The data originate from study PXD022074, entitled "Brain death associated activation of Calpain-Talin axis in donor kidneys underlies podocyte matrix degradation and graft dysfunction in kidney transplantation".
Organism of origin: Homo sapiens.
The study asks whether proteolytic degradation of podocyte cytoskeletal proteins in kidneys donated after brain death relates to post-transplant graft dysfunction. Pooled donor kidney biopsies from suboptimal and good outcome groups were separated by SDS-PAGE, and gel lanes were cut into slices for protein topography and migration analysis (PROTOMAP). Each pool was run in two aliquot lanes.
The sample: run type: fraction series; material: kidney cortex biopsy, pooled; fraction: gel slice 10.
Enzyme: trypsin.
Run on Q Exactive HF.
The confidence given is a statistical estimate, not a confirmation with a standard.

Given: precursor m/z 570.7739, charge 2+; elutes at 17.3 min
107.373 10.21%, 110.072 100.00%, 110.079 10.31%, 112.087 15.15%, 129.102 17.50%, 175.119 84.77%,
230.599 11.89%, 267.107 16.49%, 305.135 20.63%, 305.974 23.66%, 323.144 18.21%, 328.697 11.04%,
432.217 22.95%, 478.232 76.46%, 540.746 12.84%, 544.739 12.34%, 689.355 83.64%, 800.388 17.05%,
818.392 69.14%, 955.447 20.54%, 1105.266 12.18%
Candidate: GQHEKEAADR (prob. 0.99)
Modifications: none
Explained intensity: 82%
Backbone bonds with an ion: 5 of 9
Measured neutral mass: 1139.533 Da
Fragment matches:
175.12  y(1)
432.22  y(4)
689.36  y(6)
818.39  y(7)
955.45  y(8)
478.23  y(8)^2
323.14  b(3)
800.39  y(7)-H2O
305.14  b(3)-H2O
267.11  internal HE
110.07  imm H
112.09  imm R-NH3